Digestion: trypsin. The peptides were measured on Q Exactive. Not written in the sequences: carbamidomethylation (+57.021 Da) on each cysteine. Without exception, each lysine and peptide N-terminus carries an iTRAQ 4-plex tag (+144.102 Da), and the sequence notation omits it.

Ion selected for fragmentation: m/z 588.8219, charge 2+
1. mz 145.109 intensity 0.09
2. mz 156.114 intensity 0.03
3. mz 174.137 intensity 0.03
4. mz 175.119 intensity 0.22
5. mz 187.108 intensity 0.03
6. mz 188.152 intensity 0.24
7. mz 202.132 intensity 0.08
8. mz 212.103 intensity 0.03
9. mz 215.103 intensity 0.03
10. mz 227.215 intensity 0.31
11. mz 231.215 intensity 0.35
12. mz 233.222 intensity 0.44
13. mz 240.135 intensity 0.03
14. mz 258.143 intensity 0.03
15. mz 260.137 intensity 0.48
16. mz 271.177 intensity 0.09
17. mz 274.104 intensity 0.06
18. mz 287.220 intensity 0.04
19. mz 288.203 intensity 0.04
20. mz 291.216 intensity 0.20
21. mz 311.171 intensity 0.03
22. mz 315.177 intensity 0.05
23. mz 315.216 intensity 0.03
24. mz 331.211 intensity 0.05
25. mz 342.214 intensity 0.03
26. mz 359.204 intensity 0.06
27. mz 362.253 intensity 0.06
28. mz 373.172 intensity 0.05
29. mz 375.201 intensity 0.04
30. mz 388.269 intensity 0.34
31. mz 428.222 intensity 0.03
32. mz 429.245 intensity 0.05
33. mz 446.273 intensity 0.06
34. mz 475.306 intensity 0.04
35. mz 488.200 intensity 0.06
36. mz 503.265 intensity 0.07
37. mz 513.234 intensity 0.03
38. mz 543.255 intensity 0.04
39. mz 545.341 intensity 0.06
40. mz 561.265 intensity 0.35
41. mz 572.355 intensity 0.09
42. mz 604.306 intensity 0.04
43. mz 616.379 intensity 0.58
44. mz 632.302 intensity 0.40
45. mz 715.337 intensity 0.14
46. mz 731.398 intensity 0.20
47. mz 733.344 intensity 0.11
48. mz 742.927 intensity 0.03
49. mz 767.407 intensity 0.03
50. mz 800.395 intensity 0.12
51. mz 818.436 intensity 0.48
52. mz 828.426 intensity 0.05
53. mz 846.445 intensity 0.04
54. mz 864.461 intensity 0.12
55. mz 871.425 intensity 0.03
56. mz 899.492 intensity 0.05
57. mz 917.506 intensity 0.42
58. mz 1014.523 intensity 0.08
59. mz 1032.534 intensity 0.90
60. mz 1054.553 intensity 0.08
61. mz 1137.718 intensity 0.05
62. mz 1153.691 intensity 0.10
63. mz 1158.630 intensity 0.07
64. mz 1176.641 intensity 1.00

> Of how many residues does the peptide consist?
The peptide has 10 residues.

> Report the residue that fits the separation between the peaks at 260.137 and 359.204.
A gap of 99.067 fits valine (V), residue mass 99.068.

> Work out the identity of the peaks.
175.119 (y1 +R); 288.203 (y2 +I); 446.273 (y4 +SA); 545.341 (y5 +V); 616.379 (y6 +A); 818.436 (y8 +SD); 917.506 (y9 +V); 260.137 (b1 +D); 359.204 (b2 +V); 561.265 (b4 +SD); 632.302 (b5 +A); 271.177 (y2-NH3); 342.214 (y3-NH3); 429.245 (y4-NH3); 899.492 (y9-H2O); 428.222 (b3-H2O); 543.255 (b4-H2O); 800.395 (b7-H2O); 871.425 (b8-H2O); 331.211 (a2); 604.306 (a5); 1176.641 (precursor); 187.108 (internal VS); 240.135 (internal AVS-H2O); 258.143 (internal AVS); 274.104 (internal SDA); 373.172 (internal VSDA); 145.109 (whole tag)

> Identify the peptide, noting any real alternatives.
- DVSDAVSAIR, probability 99%

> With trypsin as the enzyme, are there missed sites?
Missed cleavages: none.

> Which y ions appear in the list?
y1, y2, y4, y5, y6, y8 and y9.